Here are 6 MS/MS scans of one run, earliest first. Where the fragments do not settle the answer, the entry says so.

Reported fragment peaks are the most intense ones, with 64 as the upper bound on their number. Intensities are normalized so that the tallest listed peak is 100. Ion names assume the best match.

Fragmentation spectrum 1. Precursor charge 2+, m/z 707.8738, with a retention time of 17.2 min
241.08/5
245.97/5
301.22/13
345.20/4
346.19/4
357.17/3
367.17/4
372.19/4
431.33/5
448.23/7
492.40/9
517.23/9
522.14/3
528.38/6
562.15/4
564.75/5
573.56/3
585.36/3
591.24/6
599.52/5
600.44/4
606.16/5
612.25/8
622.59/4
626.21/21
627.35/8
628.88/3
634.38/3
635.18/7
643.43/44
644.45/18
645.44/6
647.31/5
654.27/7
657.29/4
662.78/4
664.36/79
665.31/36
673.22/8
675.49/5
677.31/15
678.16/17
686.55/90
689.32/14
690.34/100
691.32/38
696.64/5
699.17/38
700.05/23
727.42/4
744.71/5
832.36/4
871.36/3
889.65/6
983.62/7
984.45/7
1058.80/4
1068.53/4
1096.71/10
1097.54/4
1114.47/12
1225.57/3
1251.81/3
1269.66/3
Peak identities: 889.65 is y9; 1114.47 is y11; 301.22 is b2; 983.62 is b9; 492.40 is b9²⁺; 1096.71 is b10; 1251.81 is b12-NH3; 699.17 is prec-H2O²⁺
Plausible peptides: {"[Carbamyl]-TRPQGSGQQLTAK": 0.55, "none of these": 0.45}

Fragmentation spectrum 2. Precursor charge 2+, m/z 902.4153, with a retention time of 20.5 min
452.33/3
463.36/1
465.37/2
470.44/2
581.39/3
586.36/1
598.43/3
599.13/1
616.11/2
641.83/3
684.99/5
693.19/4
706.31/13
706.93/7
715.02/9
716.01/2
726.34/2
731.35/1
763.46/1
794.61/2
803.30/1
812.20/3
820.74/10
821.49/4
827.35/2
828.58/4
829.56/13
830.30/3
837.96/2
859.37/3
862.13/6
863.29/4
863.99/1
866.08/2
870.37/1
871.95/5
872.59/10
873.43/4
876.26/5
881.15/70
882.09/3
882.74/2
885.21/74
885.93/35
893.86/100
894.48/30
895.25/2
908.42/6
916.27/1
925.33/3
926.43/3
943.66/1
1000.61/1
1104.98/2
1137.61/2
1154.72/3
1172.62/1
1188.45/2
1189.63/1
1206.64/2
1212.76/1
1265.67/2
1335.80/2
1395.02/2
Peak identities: 598.43 is b4; 715.02 is b12²⁺; 616.11 is y6-NH3; 452.33 is b3-NH3; 581.39 is b4-NH3; 925.33 is b7-NH3; 1154.72 is b9-NH3; 706.31 is b12-NH3²⁺ or b12-H2O²⁺; 893.86 is prec-H2O²⁺
Plausible peptides: {"[Carbamyl]-RLREQSETQGAENNE": 0.80, "none of these": 0.20}

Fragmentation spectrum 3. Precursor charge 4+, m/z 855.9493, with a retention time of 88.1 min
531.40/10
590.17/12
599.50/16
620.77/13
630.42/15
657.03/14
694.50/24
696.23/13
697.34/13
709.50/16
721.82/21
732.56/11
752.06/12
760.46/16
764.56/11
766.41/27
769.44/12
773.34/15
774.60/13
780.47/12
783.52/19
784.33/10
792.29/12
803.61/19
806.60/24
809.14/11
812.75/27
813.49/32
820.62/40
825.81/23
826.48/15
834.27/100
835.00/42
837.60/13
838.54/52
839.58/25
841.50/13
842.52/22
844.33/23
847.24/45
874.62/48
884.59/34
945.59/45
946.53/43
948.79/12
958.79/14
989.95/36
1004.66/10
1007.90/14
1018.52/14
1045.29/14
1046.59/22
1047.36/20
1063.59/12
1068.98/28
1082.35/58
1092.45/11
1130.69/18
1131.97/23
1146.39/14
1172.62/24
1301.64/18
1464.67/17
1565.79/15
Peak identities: 531.40 is y5; 773.34 is y7; 874.62 is y8; 945.59 is y9; 1130.69 is y11; 1131.97 is y22²⁺; 732.56 is b6; 752.06 is b13²⁺; 820.62 is b14²⁺; 884.59 is b15²⁺; 989.95 is b17²⁺; 1018.52 is b18²⁺; 1046.59 is b19²⁺; 1146.39 is b21²⁺; 764.56 is b21³⁺; 1092.45 is b31³⁺; 721.82 is y21³⁺ or b20³⁺; 1082.35 is y21²⁺ or b20²⁺
Plausible peptides: {"GK[Carbamyl]RYALPNSEVMIHQPLGGAQGQATEIEIAAK": 0.40, "[Carbamyl]-GKRYALPNSEVMIHQPLGGAQGQATEIEIAAK": 0.30, "none of these": 0.30}
The fragments leave the site open.

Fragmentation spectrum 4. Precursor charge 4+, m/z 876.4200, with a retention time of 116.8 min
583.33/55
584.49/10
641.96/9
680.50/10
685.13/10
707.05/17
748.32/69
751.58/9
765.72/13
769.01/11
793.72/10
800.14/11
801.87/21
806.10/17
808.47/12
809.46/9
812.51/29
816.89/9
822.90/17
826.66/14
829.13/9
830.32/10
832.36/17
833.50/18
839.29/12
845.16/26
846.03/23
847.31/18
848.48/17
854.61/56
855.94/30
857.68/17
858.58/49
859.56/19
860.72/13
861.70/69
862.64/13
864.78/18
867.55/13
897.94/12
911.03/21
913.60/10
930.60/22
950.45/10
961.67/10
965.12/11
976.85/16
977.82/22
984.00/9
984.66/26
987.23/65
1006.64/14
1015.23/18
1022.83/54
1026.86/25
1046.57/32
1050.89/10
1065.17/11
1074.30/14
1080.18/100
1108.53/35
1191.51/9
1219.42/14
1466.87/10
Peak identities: 961.67 is y9; 680.50 is y13²⁺; 930.60 is y17²⁺; 1065.17 is y20²⁺; 839.29 is y23³⁺; 911.03 is y25³⁺; 1022.83 is y28³⁺; 1046.57 is y29³⁺; 1080.18 is y30³⁺; 950.45 is b17²⁺; 1015.23 is b18²⁺; 987.23 is y18²⁺ or b9
Plausible peptides: {"TYTADGYSQVMRGVIEQENPDSVIFGHTAMGK selected as M+1": 0.98}
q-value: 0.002

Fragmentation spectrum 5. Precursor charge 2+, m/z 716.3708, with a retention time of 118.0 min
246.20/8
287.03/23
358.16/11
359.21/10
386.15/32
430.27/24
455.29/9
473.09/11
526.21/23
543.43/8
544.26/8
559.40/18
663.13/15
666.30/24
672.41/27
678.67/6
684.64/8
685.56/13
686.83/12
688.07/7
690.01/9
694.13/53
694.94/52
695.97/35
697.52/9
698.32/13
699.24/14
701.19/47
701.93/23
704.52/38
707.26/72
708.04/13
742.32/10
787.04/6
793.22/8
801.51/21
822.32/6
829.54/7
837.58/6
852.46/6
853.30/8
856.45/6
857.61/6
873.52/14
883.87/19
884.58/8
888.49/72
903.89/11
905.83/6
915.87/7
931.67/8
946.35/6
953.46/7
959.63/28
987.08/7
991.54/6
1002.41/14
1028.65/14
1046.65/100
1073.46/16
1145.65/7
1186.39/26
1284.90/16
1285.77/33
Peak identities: 246.20 is y2; 430.27 is y4; 559.40 is y5; 672.41 is y6; 801.51 is y7; 888.49 is y8; 959.63 is y9; 1046.65 is y10; 1145.65 is y11; 666.30 is y13²⁺; 287.03 is b3; 386.15 is b4; 473.09 is b5; 873.52 is b9; 1002.41 is b10; 1073.46 is b11; 1186.39 is b12; 1285.77 is b13; 455.29 is b5-H2O; 526.21 is b6-H2O; 742.32 is b8-H2O; 358.16 is a4; 707.26 is prec-H2O²⁺
Plausible peptides: {"[Carbamyl]-GEGVSASELEALVK": 0.85, "none of these": 0.15}
Precursor error: +1.2 ppm
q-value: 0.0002

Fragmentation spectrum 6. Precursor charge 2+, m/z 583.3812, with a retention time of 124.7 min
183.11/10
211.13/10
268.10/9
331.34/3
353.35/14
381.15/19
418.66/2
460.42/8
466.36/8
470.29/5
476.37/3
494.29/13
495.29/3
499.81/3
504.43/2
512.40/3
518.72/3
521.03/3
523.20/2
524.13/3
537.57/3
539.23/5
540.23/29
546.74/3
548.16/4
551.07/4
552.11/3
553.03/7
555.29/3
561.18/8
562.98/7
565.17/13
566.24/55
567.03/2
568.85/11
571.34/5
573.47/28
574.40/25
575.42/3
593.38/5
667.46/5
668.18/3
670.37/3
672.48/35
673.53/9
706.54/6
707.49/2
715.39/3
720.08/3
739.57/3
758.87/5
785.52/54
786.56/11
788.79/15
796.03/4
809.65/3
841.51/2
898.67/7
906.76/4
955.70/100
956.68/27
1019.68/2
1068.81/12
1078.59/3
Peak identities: 331.34 is y3; 460.42 is y4; 573.47 is y5; 672.48 is y6; 785.52 is y7; 898.67 is y8; 955.70 is y9; 1068.81 is y10; 211.13 is b2; 268.10 is b3; 381.15 is b4; 494.29 is b5; 593.38 is b6; 706.54 is b7; 906.76 is b9; 1019.68 is b10; 555.29 is y5-H2O; 476.37 is b5-H2O; 183.11 is a2; 353.35 is a4; 466.36 is a5; 495.29 is b5 13C; 673.53 is y6 13C; 707.49 is b7 13C; 786.56 is y7 13C; 956.68 is y9 13C
Plausible peptides: {"PIGLLVIEALK": 0.99}
Precursor error: -0.3 ppm

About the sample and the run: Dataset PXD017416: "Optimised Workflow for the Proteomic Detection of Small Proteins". Sample: Bacillus subtilis subsp. subtilis str. 168. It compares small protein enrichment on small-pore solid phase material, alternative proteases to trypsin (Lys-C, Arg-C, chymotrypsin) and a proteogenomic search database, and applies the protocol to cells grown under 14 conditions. Sample conditions: strain: 168 trp+; material: cells; extract: Lys-C digest; method: LTQ Orbitrap Elite, CID. Enzymatic digestion was performed using trypsin. The data were collected using CID fragmentation. Expect fragment mass errors of up to 0.5 m/z.